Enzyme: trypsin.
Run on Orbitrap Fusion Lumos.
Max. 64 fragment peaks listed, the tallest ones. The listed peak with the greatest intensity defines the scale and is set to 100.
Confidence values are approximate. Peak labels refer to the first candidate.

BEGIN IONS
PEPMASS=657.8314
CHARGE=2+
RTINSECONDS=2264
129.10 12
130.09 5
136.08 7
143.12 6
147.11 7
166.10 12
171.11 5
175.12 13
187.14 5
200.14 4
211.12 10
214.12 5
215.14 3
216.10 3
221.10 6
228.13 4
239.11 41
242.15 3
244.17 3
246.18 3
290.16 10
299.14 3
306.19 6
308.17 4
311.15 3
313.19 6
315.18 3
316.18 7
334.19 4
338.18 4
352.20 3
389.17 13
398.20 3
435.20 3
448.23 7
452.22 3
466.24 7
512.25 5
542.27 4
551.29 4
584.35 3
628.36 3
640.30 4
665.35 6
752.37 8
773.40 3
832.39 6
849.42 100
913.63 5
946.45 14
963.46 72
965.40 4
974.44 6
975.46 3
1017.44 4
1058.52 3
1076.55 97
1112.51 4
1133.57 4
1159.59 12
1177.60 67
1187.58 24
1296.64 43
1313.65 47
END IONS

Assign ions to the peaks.
849.42,y7
1076.55,y9
963.46,y8
1177.60,y10
239.11,b2
946.45,y8-NH3
175.12,y1
1159.59,y10-H2O
211.12,a2
752.37,y6
466.24,b4
136.08,imm. Y
448.23,b4-H2O
221.10,b2-H2O
832.39,y7-NH3
214.12,int NV
187.14,int TI-CO
512.25,int PSNVN
200.14,int IN-CO
338.18,y2
334.19,b3-H2O
228.13,int IN
551.29,y4
435.20,y3-NH3
299.14,int NPS
452.22,y3
352.20,b3
215.14,int TI
398.20,int PSNV

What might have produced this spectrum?
HTINPSNVNYR - 99%

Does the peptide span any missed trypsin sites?
Zero.

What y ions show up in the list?
y1, y2, y3, y4, y6, y7, y8, y9 and y10.